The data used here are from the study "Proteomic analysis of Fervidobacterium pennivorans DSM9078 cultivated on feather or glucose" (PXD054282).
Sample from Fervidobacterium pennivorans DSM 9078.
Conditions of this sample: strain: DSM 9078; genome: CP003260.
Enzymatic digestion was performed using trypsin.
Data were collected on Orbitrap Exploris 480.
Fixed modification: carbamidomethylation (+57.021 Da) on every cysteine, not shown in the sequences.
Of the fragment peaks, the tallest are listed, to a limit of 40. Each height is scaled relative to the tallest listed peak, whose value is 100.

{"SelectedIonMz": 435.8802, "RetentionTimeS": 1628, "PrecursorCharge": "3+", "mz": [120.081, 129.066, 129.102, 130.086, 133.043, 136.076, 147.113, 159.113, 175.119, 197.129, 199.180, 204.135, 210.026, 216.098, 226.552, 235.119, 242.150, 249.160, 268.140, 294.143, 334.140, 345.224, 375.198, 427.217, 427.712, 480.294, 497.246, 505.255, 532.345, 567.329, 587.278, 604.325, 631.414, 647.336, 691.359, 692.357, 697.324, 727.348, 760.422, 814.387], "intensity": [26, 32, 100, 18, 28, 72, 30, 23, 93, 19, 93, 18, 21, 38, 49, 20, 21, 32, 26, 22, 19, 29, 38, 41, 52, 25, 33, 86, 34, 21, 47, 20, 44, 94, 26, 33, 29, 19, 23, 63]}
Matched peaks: y1 at 147.113 | y4 at 480.294 | y5 at 567.329 | y6 at 727.348 | y7 at 814.387 | b2 at 216.098 | y1-H2O at 129.102 | y1-NH3 at 130.086 | imm C(cam) at 133.043 | imm Y at 136.076
Leading candidate: TNYLSCSPHVK, 0.99
Modified residues: only the fixed ones | Elemental formula: C56H88N16O18S | Calculated monoisotopic mass: 1304.6183 Da | Matched intensity: 27% | Cleavages seen: 6 of 10 | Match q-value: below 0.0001 | From protein: Diguanylate cyclase (GGDEF) domain-containing protein (Ferpe_1152, H9UCK9) | Taxon: Fervidobacterium pennivorans | Observed mass: 1304.619 Da | Stretches of unproven order: T1-N2, Y3-L4, P8-V10